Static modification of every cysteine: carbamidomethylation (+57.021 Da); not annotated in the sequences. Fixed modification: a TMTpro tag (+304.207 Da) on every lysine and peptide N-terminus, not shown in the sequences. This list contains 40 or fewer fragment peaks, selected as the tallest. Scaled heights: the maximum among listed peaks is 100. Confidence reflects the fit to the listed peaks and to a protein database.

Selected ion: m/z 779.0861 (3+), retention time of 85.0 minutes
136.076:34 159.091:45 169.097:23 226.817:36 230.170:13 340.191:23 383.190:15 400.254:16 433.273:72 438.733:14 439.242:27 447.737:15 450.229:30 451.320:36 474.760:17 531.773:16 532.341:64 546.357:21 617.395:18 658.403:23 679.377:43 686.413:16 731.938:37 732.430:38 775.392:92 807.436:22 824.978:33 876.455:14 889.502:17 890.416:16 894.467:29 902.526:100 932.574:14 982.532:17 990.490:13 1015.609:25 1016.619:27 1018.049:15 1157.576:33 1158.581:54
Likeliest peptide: QIAS[+27.9949]LGIYPAVDPLDSTSR - high
Molecular formula: C97[13C]7H168N24[15N]2O34 | Mass error: -1.2 ppm | Explained intensity: 40% | Stretches of unproven order: S4-G6, P9-V11, P13-D15, S16-R19
Labelled peaks:
- 136.076: immonium Y
- 383.190: internal PAVD
- 433.273: b1
- 450.229: y4
- 546.357: b2
- 617.395: b3
- 775.392: y7
- 890.416: y8
- 902.526: b6
- 1015.609: b7
- 1016.619: b7 13C
- 1157.576: y11

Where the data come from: Proteins were digested with trypsin. These spectra were measured on Orbitrap Fusion Lumos.